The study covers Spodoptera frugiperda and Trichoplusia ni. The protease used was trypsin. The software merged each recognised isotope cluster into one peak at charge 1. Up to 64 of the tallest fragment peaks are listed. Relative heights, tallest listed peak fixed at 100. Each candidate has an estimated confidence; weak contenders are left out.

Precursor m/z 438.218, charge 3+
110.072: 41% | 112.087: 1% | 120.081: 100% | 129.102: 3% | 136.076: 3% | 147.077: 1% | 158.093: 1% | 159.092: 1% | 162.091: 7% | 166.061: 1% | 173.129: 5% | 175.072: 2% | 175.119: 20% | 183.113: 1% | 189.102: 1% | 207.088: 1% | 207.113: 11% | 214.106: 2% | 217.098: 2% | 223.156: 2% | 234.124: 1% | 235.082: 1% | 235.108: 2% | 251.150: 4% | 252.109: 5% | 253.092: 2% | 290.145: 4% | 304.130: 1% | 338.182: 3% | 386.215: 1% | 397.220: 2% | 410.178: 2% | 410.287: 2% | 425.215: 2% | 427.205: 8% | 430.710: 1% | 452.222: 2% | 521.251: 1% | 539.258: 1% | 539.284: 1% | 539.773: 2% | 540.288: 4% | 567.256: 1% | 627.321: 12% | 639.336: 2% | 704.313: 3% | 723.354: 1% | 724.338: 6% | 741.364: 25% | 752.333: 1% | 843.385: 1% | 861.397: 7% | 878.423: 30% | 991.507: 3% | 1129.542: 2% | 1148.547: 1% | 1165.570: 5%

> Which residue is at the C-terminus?
R, that is, arginine.

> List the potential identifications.
FSSLHNSLHDR, high

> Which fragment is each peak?
175.119 -> y1+ +R | 290.145 -> y2+ +D | 427.205 -> y3+ +H | 214.106 -> y3++ | 540.288 -> y4+ +L | 627.321 -> y5+ +S | 741.364 -> y6+ +N | 878.423 -> y7+ +H | 991.507 -> y8+ +L | 539.773 -> y9++ +S | 1165.570 -> y10+ +S | 235.108 -> b2+ +FS | 158.093 -> y1-NH3+ | 410.178 -> y3-NH3+ | 723.354 -> y6-H2O+ | 724.338 -> y6-NH3+ | 861.397 -> y7-NH3+ | 430.710 -> y7-H2O++ | 1148.547 -> y10-NH3+ | 217.098 -> b2-H2O+ | 304.130 -> b3-H2O+ | 207.113 -> a2+ | 147.077 -> internal-SS-CO | 175.072 -> internal-SS | 223.156 -> internal-LH-CO | 251.150 -> internal-LH | 252.109 -> internal-HN | 253.092 -> internal-HD | 338.182 -> internal-SLH | 425.215 -> internal-SSLH | 452.222 -> internal-SLHN | 110.072 -> imm. H | 112.087 -> imm. R-NH3 | 120.081 -> imm. F

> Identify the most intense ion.
m/z 120.081 is due to imm. F, that is, the immonium ion of phenylalanine.